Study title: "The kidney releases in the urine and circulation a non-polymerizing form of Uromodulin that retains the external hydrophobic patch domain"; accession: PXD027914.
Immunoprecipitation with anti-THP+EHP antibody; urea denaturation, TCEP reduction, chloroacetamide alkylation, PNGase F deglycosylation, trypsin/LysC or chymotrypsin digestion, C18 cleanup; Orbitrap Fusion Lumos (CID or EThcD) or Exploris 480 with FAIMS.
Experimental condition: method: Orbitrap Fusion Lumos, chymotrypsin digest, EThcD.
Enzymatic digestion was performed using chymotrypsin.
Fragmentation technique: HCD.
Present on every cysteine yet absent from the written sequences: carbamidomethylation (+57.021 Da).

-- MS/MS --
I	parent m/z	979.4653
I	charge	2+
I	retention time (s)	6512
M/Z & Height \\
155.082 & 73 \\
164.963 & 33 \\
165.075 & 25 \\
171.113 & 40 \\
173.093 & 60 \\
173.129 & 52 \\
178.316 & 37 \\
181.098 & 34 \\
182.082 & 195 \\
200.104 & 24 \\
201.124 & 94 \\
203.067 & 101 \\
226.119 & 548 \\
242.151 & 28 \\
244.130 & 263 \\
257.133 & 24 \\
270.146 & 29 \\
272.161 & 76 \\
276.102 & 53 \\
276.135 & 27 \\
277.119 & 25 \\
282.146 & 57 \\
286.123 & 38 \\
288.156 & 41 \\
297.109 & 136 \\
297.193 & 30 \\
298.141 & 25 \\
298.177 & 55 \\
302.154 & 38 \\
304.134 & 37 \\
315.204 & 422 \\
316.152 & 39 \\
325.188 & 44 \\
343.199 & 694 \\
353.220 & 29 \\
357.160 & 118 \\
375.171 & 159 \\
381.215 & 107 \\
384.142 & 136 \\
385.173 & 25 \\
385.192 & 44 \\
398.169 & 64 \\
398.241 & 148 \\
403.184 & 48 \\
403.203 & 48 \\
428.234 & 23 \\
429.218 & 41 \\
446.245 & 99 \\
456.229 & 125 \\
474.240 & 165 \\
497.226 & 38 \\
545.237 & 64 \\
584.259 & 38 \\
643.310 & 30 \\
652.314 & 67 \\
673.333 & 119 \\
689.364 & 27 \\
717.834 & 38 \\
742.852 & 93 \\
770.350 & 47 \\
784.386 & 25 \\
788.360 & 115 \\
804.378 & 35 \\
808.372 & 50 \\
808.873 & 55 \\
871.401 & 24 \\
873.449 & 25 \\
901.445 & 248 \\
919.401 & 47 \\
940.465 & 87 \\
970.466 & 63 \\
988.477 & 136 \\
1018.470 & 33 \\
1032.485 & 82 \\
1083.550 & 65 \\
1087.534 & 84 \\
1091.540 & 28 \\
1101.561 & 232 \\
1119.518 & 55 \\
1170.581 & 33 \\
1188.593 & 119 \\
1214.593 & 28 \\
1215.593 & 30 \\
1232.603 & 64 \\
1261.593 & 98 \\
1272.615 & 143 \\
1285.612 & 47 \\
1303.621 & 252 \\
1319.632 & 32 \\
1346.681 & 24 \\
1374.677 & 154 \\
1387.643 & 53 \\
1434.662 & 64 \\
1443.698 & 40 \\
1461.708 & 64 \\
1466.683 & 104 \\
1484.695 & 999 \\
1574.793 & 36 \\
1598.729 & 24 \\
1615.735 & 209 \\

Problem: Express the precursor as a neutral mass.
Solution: Take the m/z, subtract 1.00728, multiply what remains by 2, and you get 1956.916 Da.

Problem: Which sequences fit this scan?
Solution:
* ATAVMPDGQFKDISLSDY (confidence 0.99)

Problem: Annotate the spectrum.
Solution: y1 (182.082); y2 (297.109); y3 (384.142); y4 (497.226); y5 (584.259); y8 (940.465); y9 (1087.534); y10 (1215.593); y11 (1272.615); y12 (1387.643); y13 (1484.695); y13 2+ (742.852); y14 (1615.735); y14 2+ (808.372); b2 (173.093); b3 (244.130); b4 (343.199); b5 (474.240); b9 (871.401); b10 (1018.470); b12 (1261.593); b13 (1374.677); b14 (1461.708); b15 (1574.793); y13-H2O (1466.683); b2-H2O (155.082); b3-H2O (226.119); b4-H2O (325.188); b5-H2O (456.229); b14-H2O (1443.698); a4 (315.204); a5 (446.245); a13 (1346.681); p-H2O 2+ (970.466); internal AV (171.113); internal IS-CO (173.129); internal IS (201.124); internal SD (203.067); internal SLS-H2O (270.146); internal TAV (272.161); internal QF (276.135); internal SLS (288.156); internal DIS-H2O (298.141); internal AVM (302.154); internal DIS (316.152); internal PDGQ (398.169); internal SLSD (403.184); internal TAVM (403.203); internal PDGQF (545.237); internal PDGQFK (673.333); y14 2+ iso1 (808.873)

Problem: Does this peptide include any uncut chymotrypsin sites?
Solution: 2 missed, following F10 and L15.

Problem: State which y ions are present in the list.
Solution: y1, y2, y3, y4, y5, y8, y9, y10, y11, y12, y13 and y14.

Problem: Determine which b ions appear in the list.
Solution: b2, b3, b4, b5, b9, b10, b12, b13, b14 and b15.

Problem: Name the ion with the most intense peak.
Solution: At m/z 1484.695: y13, corresponding to the last 13 residues (PDGQFKDISLSDY), charge 1+.